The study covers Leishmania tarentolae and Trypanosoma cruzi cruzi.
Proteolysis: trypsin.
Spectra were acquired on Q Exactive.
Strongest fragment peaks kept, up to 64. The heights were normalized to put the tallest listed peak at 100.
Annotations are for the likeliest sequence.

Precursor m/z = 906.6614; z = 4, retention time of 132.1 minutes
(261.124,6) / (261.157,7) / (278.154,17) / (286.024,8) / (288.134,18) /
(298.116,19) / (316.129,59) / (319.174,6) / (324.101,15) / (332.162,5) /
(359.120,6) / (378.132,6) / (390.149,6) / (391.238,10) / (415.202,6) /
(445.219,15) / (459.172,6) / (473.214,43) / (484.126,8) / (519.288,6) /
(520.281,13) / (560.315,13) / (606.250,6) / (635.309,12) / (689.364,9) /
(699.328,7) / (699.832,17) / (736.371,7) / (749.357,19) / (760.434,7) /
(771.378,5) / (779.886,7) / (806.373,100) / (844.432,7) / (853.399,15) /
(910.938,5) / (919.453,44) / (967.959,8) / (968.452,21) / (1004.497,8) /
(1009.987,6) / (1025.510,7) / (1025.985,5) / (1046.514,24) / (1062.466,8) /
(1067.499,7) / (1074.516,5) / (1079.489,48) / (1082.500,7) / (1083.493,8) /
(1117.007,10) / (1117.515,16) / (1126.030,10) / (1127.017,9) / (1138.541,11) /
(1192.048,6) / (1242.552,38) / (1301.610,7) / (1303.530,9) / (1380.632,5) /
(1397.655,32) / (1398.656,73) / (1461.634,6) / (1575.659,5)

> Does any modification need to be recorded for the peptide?
Yes. On the peptide: deamidation on N16 and carbamidomethylation on C23.

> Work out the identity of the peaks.
278.15 y(2) +MK | 391.24 y(3) +L | 520.28 y(4) +E | 635.31 y(5) +D | 749.36 y(6) +N | 806.37 y(7) +G | 919.45 y(8) +I | 1079.49 y(9) +C[Carbamidomethyl] | 1242.55 y(10) +Y | 1575.66 y(13) +DSM | 473.21 b(4) | 1046.51 b(9) | 736.37 b(13)^2 | 779.89 b(14)^2 +S | 910.94 b(16)^2 +FN[Deamidated] | 968.45 b(17)^2 +D | 1082.50 b(19)^2 +ID | 1126.03 b(20)^2 +S | 261.12 y(2)-17 | 1062.47 y(9)-17 | 771.38 b(14)-17^2 | 1117.01 b(20)-18^2 | 1117.52 b(20)-17^2 | 445.22 a(4) | 324.10 internal-YC[Carbamidomethyl] | 359.12 internal-NDE | 378.13 internal-FN[Deamidated]D | 459.17 internal-N[Deamidated]DID

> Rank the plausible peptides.
* TYAHPPEIHPTNLSFN[Deamidated]DIDSMYC[Carbamidomethyl]IGNDELMK, fairly confident